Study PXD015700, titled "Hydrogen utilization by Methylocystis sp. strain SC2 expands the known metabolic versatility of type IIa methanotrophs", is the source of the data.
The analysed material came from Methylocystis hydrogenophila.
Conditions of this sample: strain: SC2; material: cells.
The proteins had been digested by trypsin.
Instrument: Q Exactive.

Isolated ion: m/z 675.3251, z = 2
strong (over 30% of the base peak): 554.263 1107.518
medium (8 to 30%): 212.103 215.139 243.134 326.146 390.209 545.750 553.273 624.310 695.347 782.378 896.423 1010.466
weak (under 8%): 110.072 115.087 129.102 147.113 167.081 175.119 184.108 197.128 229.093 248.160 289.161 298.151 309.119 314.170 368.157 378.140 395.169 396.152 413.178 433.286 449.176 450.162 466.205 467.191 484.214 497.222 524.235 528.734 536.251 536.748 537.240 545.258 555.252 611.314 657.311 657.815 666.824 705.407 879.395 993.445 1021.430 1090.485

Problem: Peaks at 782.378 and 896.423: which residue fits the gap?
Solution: Gap 114.045: asparagine (N), residue mass 114.043.

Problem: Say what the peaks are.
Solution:
175.119  y1
184.108  internal PN-CO
212.103  internal PN
215.139  a2
229.093  internal NN
243.134  b2
289.161  y2
326.146  internal PNN
390.209  y3
413.178  internal PNNS
484.214  internal PNNSA
497.222  y9-NH3 2+
536.251  y4-NH3
545.258  y10-H2O 2+
545.750  y10-NH3 2+
553.273  y4
554.263  y10 2+
555.252  internal PNNSAA
624.310  y5
695.347  y6
782.378  y7
879.395  y8-NH3
896.423  y8
993.445  y9-NH3
1010.466  y9
1090.485  y10-NH3
1107.518  y10

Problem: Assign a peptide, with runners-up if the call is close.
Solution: LEPNNSAAYTNR (0.99)

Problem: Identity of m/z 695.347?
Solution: Identity of m/z 695.347: y6 - the last 6 residues (AAYTNR), charge 1+.

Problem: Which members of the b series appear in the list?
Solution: b2.

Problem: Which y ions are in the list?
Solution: y1, y2, y3, y4, y5, y6, y7, y8, y9 and y10.

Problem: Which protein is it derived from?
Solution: Tetratricopeptide repeat protein (F7D13_01925, A0ABX6EDA1, Methylocystis rosea), residues 107 to 118 (shared; other genes: 1).